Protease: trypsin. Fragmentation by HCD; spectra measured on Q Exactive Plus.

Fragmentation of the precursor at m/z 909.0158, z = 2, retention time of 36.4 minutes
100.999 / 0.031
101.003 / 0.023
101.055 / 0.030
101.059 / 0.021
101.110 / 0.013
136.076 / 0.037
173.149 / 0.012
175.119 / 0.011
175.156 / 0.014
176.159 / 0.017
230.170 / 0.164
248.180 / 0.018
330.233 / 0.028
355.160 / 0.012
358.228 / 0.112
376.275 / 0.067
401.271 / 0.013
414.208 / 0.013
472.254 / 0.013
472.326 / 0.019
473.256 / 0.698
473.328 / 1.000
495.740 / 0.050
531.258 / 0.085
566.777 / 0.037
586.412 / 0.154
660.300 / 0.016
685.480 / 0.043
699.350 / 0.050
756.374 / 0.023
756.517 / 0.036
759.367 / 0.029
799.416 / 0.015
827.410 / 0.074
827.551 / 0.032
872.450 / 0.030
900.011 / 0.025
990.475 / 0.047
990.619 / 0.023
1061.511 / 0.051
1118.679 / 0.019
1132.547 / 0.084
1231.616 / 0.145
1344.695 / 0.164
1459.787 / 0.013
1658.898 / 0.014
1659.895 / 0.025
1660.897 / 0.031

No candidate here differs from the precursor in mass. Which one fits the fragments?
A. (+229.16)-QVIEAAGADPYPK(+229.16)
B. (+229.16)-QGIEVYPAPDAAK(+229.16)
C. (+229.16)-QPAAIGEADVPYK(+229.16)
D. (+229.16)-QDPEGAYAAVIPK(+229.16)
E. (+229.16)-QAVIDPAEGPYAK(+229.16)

The answer is D. The counts of b and y ions that match are 5 for A, 3 for B, 3 for C, 19 for D and 3 for E.

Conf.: secure, 99%
Peak labels:
mz,ion
136.076,Imm-Y
230.170,intact tag
330.233,a(1)
355.160,int. PEGA
358.228,b(1)
376.275,y(1)
473.256,b(2)
473.328,y(2)
586.412,y(3)
685.480,y(4)
699.350,b(4)
756.374,b(5)
756.517,y(5)
799.416,a(6)
827.410,b(6)
827.551,y(6)
900.011,parent-H2O 2+
990.475,b(7)
990.619,y(7)
1061.511,b(8)
1118.679,y(9)
1132.547,b(9)
1231.616,b(10)
1344.695,b(11)
1459.787,y(12)